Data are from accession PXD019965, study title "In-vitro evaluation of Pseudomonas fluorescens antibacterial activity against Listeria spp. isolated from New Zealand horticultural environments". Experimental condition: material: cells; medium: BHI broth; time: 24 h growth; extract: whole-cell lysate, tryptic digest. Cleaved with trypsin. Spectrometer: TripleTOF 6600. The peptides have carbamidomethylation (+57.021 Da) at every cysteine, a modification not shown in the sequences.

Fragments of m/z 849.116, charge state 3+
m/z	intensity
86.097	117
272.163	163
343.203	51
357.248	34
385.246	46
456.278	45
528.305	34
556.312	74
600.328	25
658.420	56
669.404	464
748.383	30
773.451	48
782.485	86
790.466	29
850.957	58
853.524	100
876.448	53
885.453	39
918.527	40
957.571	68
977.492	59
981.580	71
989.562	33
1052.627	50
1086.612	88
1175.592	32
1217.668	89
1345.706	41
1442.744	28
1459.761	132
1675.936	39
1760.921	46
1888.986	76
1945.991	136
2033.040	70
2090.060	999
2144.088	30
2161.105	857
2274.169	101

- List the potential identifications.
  {"TGLIAGSGGASTLNQMEALDILREK": "99%"}

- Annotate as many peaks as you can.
  - imm(L/I), 86.097
- b3, 272.163
- a4, 357.248
- b4, 385.246
- b5, 456.278
- y4-NH3, 528.305
- b7, 600.328
- y5, 658.420
- y6, 773.451
- y8, 957.571
- y9, 1086.612
- y10, 1217.668
- y11, 1345.706
- y12-NH3, 1442.744
- y12, 1459.761
- y15, 1760.921
- y17, 1888.986
- y18, 1945.991
- y19, 2033.040
- y20, 2090.060
- y21-NH3, 2144.088
- y21, 2161.105
- y22, 2274.169

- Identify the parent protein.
  3-oxoacyl-[acyl-carrier-protein] synthase 1 (fabB, A0A5E6UJ89), residues 98 to 122; the same sequence is also encoded elsewhere (other genes: 14).

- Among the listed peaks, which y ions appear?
  y5, y6, y8, y9, y10, y11, y12, y15, y17, y18, y19, y20, y21 and y22.